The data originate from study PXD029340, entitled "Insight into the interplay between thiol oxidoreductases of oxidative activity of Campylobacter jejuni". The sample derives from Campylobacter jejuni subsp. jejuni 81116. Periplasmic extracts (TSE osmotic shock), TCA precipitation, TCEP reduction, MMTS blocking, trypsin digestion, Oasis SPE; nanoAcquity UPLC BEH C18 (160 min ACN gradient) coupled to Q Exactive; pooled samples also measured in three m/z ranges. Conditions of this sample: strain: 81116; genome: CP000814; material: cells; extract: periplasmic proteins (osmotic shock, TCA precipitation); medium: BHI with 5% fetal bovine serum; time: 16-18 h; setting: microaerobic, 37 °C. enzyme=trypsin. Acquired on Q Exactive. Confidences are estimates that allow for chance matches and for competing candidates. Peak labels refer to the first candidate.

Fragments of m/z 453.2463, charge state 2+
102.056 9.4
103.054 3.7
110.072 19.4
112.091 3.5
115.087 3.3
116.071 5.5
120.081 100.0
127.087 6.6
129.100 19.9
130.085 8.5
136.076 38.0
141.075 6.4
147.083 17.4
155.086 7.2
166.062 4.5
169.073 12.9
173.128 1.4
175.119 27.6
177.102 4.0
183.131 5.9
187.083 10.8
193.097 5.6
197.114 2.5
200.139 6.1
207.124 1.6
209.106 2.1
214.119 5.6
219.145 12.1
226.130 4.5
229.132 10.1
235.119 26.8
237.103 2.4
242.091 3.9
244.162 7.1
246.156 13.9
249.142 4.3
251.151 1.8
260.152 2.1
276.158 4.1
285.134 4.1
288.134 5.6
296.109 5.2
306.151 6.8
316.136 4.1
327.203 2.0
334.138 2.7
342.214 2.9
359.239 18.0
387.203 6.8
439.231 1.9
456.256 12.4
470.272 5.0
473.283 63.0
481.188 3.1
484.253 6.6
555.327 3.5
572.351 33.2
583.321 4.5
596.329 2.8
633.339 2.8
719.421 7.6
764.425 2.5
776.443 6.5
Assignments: imm(F) 120.08, y_4 473.28, y_5 572.35, y_1 175.12, y_3 359.24, y_2 246.16, y_4-NH3 456.26, y_2-NH3 229.13, a_1 102.06, y_6 719.42, y_7 776.44, int(VN) 214.12, y_5-NH3 555.33, y_3-NH3 342.21, b_3 334.14, int(VNL) 327.20
Best candidate: EGFVNLAR [99%]
Modified residues: none
Elemental formula: C40H64N12O12
Calculated monoisotopic mass: 904.4767 Da
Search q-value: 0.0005
Measured neutral mass: 904.478 Da